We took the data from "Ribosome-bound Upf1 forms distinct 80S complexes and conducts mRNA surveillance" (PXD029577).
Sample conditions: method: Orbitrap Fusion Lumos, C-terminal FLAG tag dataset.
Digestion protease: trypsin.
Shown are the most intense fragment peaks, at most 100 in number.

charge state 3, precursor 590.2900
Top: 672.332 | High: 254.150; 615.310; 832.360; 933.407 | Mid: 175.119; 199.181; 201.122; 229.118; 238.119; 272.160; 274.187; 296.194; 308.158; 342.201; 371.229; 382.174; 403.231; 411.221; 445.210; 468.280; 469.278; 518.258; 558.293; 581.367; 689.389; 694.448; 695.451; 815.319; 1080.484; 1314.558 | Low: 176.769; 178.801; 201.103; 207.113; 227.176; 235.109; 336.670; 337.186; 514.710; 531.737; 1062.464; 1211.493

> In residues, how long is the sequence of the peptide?
A total of 15 residues.

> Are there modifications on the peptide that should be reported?
Yes, it bears carbamidomethylation on C9.

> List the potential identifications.
LDLISFFTC(+57.02)GPDEVR
Match confidence: 99%

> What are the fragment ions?
175.119 y1, 199.181 internal LI-CO, 201.122 a2, 207.113 internal SF-CO, 227.176 internal LI, 229.118 b2, 235.109 internal SF, 274.187 y2, 308.158 y5++, 336.670 y6++, 342.201 b3, 382.174 internal SFF, 403.231 y3, 518.258 y4, 531.737 y9-H2O++, 615.310 y5, 672.332 y6, 689.389 b6, 832.360 y7, 933.407 y8, 1062.464 y9-H2O, 1080.484 y9

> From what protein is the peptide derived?
Obg-like ATPase 1 (OLA1, P38219), residues 305 to 319.

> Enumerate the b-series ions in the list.
b2, b3 and b6.

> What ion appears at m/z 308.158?
The signal at m/z 308.158 is annotated y5++: the last 5 residues (PDEVR), charge 2+.

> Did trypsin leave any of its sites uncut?
No site was missed.